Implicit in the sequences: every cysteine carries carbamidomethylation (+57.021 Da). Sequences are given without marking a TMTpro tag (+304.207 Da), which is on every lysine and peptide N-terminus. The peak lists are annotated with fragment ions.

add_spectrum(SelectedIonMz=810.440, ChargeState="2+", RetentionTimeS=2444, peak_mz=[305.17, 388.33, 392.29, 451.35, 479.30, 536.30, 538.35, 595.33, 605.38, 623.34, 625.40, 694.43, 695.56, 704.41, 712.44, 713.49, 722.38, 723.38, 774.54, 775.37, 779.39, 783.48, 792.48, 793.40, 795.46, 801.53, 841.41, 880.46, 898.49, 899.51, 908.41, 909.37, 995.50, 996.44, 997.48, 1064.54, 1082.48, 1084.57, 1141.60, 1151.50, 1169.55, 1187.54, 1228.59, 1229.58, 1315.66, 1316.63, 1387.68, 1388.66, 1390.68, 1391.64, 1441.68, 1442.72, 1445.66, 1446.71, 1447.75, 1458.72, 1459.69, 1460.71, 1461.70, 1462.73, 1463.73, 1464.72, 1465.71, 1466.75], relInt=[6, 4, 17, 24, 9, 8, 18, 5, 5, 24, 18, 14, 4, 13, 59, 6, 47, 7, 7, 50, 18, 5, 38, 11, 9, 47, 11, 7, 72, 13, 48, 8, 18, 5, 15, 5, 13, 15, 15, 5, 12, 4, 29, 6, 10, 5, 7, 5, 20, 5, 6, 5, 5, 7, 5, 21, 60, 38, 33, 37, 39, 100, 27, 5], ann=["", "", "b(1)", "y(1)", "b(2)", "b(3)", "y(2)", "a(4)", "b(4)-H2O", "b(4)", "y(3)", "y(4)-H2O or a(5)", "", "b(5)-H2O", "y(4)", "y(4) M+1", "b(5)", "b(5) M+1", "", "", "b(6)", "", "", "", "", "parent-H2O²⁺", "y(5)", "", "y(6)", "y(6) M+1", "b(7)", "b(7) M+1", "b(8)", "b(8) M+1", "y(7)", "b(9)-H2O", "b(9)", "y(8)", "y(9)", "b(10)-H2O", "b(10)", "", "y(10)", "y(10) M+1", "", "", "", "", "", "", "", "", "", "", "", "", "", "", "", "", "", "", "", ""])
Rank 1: SSGSVGESSSK
Estimated probability: 99%
Other candidates: -
Mods: only the fixed ones
Chemical formula: C54[13C]14H116N14[15N]4O26
Theoretical neutral mass: 1618.8659 Da
Bonds covered: 10 of 10
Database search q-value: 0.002
Neutral mass: 1618.865 Da
Order not fixed by the main ion series: none

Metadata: Material from Homo sapiens was analysed. Sample conditions: strain: HEK293; material: streptavidin pulldown of cell lysate; extract: biotinylated proteins (BASU proximity labelling, streptavidin enrichment); mixed conditions: ZIKV sfRNA-BoxB or control RNA motif, Zika virus or mock infection. The protease used was trypsin. MS/MS on Q Exactive HF, fragmentation by CID. Fragment masses are of low resolution, good to about 0.5 m/z.